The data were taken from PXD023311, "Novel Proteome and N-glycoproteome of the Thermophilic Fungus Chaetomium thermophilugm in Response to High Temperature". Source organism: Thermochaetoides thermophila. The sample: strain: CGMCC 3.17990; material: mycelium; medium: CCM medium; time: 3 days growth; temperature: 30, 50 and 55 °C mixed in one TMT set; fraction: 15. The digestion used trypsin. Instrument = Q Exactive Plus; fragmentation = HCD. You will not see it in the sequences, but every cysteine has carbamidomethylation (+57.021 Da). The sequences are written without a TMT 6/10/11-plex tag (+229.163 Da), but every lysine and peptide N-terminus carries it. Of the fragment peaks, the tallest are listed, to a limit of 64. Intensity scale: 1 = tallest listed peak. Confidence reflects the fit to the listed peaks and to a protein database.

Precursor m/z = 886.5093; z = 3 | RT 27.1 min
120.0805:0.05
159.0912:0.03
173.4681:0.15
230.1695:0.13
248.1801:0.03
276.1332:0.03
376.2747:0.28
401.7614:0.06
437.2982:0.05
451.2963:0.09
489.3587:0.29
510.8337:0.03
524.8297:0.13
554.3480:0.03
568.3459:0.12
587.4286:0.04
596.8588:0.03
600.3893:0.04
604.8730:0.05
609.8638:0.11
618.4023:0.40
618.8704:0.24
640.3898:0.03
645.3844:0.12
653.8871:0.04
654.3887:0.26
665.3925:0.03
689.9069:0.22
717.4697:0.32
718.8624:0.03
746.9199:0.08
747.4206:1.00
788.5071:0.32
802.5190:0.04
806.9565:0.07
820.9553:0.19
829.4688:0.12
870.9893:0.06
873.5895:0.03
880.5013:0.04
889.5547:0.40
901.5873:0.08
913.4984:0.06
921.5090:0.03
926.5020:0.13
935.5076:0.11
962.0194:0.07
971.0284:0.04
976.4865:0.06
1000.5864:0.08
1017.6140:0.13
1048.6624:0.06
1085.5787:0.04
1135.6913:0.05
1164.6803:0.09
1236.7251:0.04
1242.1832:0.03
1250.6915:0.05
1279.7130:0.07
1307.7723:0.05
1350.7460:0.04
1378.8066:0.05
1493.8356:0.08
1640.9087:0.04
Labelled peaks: 376.27 [y1], 489.36 [y2], 618.40 [y3], 717.47 [y4], 788.51 [y5], 889.55 [y6], 1017.61 [y7], 1164.68 [y8], 1279.71 [y9], 1350.75 [y10], 587.43 [b1], 802.52 [b3], 401.76 [b3^2], 901.59 [b4], 451.30 [b4^2], 1048.66 [b5], 524.83 [b5^2], 1135.69 [b6], 568.35 [b6^2], 1236.73 [b7], 618.87 [b7^2], 1307.77 [b8], 654.39 [b8^2], 1378.81 [b9], 689.91 [b9^2], 1493.84 [b10], 747.42 [b10^2], 1640.91 [b11], 820.96 [b11^2], 935.51 [b13^2], 971.03 [b14^2], 600.39 [y3-18], 1000.59 [y7-17], 609.86 [b7-18^2], 645.38 [b8-18^2], 926.50 [b13-18^2], 962.02 [b14-18^2], 873.59 [a4], 880.50 [parent-18^3], 276.13 [internal FQ], 120.08 [immonium F], 230.17 [whole tag]
Suggested sequence: KSQVFSTAADFQTAVEIK, probability 99%
PTMs: only the fixed ones | Formula: C112[13C]12H200N25[15N]3O35 | Theoretical neutral mass: 2656.5045 Da | Precursor error: +0.6 ppm | Intensity explained: 85% | Bond coverage: 16 of 17 | From protein: Iron-sulfur cluster biogenesis chaperone, mitochondrial (CTHT_0033740, G0S5V3) | Residues: 456-473 | Residues whose order the peaks leave open: S2-Q3